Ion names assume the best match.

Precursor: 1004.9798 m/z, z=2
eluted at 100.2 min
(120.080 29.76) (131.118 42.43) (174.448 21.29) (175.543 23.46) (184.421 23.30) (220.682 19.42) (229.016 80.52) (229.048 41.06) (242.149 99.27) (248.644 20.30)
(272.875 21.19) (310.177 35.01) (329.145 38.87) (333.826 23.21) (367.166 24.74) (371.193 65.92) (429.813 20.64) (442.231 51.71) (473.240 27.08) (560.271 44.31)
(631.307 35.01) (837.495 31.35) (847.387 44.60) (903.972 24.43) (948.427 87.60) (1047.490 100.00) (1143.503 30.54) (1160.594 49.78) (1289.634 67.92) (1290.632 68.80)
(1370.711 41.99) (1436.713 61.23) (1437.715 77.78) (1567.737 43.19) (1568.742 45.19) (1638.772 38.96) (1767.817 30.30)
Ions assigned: y9 1047.490 | b2 242.149 | y8 948.427 | y12 isotope 1437.715 | y11 isotope 1290.632 | y11 1289.634 | b3 371.193 | y12 1436.713 | b4 442.231 | y10 1160.594 | y13 isotope 1568.742 | y7 847.387 | y4 560.271 | y13 1567.737 | y14 1638.772 | internal QEA 329.145 | y2 310.177 | y5 631.307 | y15 1767.817 | Imm-F 120.080 | y3 473.240
Potential peptides:
#1 LQEAMFELVTSEASYYK (99%)
PTMs: none
Molecular formula: C91H137N19O30S
Monoisotopic mass: 2007.9499 Da
Matched intensity: 70%
Bond coverage: 13 of 16
Protein: Ephexin-1 (NGEF, Q8N5V2)
Residues: 274-290
Neutral mass: 2007.945 Da
Residues whose order the peaks leave open: L1-Q2, S11-E12, Y16-K17

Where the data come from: Sample source (organism): Homo sapiens. Conditions of this sample: material: frontal cortex; clinical group: Alzheimer's disease. Enzyme used for proteolysis: trypsin. These are HCD spectra acquired on Orbitrap Eclipse.